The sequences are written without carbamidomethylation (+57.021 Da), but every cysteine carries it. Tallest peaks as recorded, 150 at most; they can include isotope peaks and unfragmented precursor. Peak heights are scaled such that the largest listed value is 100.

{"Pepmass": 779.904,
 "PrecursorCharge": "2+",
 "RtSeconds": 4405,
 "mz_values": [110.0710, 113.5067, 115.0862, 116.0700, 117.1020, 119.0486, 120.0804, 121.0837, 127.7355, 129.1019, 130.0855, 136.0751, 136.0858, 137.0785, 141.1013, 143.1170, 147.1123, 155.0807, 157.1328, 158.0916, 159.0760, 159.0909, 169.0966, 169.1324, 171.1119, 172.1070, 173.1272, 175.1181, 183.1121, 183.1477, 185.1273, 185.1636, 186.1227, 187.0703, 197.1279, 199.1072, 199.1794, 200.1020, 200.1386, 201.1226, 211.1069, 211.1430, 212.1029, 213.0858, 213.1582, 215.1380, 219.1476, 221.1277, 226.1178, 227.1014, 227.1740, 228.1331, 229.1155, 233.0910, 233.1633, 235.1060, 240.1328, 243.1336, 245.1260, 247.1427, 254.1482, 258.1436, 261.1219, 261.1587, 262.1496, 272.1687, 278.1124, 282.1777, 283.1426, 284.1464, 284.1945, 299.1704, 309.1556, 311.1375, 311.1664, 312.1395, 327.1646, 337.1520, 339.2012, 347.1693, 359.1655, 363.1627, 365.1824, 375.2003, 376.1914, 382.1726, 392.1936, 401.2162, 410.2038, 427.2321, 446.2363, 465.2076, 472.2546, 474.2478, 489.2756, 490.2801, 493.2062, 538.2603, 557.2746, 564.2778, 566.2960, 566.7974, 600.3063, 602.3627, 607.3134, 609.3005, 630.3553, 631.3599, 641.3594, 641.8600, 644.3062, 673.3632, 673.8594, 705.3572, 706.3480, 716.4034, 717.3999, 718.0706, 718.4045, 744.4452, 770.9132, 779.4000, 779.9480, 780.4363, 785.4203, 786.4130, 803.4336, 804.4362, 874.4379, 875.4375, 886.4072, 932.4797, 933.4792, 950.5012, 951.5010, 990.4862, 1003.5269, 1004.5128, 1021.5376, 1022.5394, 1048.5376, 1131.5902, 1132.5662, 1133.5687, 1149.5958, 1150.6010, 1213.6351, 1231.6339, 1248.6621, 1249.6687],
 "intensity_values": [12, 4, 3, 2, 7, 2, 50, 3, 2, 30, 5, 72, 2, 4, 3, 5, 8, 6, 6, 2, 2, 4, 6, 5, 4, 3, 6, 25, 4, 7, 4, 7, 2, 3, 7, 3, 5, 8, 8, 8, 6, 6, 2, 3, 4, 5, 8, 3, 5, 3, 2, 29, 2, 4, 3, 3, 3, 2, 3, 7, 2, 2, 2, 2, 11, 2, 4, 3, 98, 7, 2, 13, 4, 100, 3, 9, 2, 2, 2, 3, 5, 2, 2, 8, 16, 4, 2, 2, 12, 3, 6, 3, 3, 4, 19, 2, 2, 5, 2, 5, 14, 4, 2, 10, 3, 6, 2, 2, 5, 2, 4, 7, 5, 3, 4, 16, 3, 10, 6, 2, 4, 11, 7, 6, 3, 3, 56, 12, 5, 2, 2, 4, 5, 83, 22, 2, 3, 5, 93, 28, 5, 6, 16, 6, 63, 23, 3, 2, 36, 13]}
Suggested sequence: YFVQAFSNLLNSR
P(correct): 99%
Other candidates: none
PTMs: none
Matched intensity: 73%
Backbone bonds with an ion: 11 of 12
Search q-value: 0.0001
Protein: Diguanylate cyclase (GGDEF domain) (Moth_0223, Q2RLY1)
Precursor neutral mass: 1557.793 Da
Residues whose order the peaks leave open: Y1-F2
Identified fragments: y1 (175.1181), y2 (262.1496), y3 (376.1914), y4 (489.2756), y5 (602.3627), y6 (716.4034), y7 (803.4336), y8 (950.5012), y9 (1021.5376), y10 (1149.5958), y11 (1248.6621), b2 (311.1375), b3 (410.2038), b4 (538.2603), b5 (609.3005), y1-NH3 (158.0916), y2-NH3 (245.1260), y3-NH3 (359.1655), y7-H2O (785.4203), y7-NH3 (786.4130), y8-NH3 (933.4792), y9-H2O (1003.5269), y9-NH3 (1004.5128), y10-H2O (1131.5902), y10-NH3 (1132.5662), y10-H2O^2+ (566.2960), y11-NH3 (1231.6339), b3-H2O (392.1936), a2 (283.1426), QA-CO internal (172.1070), LL-CO internal (199.1794), QA internal (200.1020), VQ-CO internal (200.1386), FV-CO internal (219.1476), LL internal (227.1740), VQ internal (228.1331), FS internal (235.1060), FV internal (247.1427), VQA internal (299.1704), QAF internal (347.1693), FVQ internal (375.2003), FVQA internal (446.2363), imm F (120.0804), imm Y (136.0751), imm F iso1 (121.0837), imm Y iso1 (137.0785), a2 iso1 (284.1464), b2 iso1 (312.1395), y4 iso1 (490.2801), y10-H2O^2+ iso1 (566.7974), y7 iso1 (804.4362), y8 iso1 (951.5010), y9 iso1 (1022.5394), y10-NH3 iso1 (1133.5687), y10 iso1 (1150.6010), y11 iso1 (1249.6687)

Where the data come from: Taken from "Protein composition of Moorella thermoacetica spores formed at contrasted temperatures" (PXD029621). The sample was obtained from Moorella thermoacetica ATCC 39073. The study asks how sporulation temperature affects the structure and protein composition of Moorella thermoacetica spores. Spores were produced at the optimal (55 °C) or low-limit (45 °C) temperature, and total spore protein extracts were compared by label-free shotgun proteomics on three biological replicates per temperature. Digestion was done with trypsin. MS/MS on Exactive Plus, fragmentation by HCD.